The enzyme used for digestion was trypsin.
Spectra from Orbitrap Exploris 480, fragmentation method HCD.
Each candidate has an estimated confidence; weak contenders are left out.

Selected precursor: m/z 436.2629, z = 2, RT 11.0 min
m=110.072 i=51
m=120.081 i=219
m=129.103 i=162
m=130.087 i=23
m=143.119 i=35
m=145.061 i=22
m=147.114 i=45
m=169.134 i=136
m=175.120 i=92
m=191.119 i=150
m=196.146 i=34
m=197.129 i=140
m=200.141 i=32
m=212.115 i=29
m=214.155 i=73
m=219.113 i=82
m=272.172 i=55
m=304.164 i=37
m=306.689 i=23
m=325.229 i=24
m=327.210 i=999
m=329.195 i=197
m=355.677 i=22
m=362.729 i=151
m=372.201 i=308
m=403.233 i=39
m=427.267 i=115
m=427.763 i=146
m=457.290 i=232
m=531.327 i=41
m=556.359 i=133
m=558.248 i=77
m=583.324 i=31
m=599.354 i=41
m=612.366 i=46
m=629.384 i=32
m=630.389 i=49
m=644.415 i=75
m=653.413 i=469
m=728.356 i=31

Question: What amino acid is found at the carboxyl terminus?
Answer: Arginine (R).

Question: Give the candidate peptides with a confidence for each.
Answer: FAPVKPGR 99%

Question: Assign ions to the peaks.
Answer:
ion	m/z
y6(2+)	327.210
y6	653.413
y4	457.290
immonium F	120.081
y3	329.195
y7(2+)	362.729
a2	191.119
int PV	197.129
int PV-CO	169.134
y5	556.359
y1	175.120
b2	219.113
b5(2+)	272.172

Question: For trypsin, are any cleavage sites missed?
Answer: Missed sites: 0.

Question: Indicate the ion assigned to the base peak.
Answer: The peak at m/z 327.210 belongs to y6(2+), i.e. the last 6 residues (PVKPGR), charge 2+.